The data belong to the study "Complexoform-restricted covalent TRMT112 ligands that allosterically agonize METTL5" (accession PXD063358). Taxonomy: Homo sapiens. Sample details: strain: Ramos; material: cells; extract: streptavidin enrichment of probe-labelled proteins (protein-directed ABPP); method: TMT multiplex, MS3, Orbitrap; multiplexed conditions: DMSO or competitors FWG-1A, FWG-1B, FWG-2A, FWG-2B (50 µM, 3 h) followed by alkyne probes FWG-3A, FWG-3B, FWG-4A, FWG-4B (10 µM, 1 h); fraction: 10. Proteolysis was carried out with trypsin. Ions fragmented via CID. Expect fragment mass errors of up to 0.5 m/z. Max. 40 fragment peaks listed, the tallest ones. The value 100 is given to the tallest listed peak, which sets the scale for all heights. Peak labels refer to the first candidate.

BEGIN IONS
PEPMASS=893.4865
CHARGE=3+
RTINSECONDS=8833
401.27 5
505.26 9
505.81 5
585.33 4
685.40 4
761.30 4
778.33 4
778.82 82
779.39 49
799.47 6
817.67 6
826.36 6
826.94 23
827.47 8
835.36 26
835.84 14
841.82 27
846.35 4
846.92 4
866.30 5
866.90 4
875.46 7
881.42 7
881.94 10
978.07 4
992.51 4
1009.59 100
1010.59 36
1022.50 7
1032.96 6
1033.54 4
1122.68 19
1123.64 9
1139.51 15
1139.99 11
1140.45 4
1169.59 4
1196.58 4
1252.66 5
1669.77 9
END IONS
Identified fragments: 401.27 is y3 +LLR | 685.40 is y6 +ANV | 799.47 is y7 +N | 1009.59 is y9 +PL | 1122.68 is y10 +L | 1022.50 is b7 | 1169.59 is b8 +M[Oxidation] | 585.33 is b8(2+) | 778.82 is b11(2+) +SNW | 1669.77 is b12 +L | 835.36 is b12(2+) | 1032.96 is b16(2+) | 1139.51 is b18(2+) +NV | 1196.58 is b19(2+) +L | 1252.66 is b20(2+) +L | 992.51 is y9-NH3 | 826.36 is b12-H2O(2+) | 881.42 is a6 | 505.26 is b2 or y9(2+) | 1010.59 is y9 iso1 | 1123.64 is y10 iso1
Candidate: [TMTpro]-LSSDTTLM[Oxidation]SNWLPLNANVLLR
Confidence: 90%
PTMs: a TMTpro tag on the N-terminus and oxidation on M8; Elemental formula: C112[13C]7H197N29[15N]2O36S; Calculated mass: 2677.4434 Da; Cleavages seen: 10 of 20; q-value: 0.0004; From protein: Antigen peptide transporter 2 (TAP2, Q03519); Organism: Homo sapiens; Neutral mass: 2677.438 Da; Order not shown by the fragments: L1-L7, S9-W11, P13-L14, N17-V18